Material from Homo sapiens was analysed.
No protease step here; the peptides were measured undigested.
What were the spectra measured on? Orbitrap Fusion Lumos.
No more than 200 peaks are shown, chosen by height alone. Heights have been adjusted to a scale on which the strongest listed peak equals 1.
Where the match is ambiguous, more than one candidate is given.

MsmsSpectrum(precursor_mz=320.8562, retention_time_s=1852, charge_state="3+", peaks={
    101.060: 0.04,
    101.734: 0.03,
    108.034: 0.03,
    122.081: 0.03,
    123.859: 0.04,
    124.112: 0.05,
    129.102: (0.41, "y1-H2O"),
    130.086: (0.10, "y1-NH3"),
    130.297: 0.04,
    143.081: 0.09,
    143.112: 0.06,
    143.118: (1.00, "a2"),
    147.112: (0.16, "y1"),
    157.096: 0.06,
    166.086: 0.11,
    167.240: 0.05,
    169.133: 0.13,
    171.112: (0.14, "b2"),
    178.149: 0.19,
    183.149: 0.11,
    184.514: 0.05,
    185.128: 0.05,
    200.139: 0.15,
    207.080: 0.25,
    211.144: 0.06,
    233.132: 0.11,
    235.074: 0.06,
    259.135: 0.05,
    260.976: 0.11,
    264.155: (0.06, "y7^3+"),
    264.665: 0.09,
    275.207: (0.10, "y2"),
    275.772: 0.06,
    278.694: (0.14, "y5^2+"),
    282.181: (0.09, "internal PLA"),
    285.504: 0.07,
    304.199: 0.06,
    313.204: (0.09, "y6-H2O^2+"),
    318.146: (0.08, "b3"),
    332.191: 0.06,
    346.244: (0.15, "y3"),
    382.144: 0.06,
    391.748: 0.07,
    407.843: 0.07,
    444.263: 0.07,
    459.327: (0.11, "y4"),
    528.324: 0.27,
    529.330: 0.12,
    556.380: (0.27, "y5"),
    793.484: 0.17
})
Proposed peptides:
  GIM(ox)SPLAKK | 99%
Modifications: oxidation on M3
Calculated monoisotopic mass: 959.5474 Da
Matched intensity: 48%
Backbone bonds with an ion: 7 of 8
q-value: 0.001
Measured neutral mass: 959.547 Da
Residues whose order the peaks leave open: G1-I2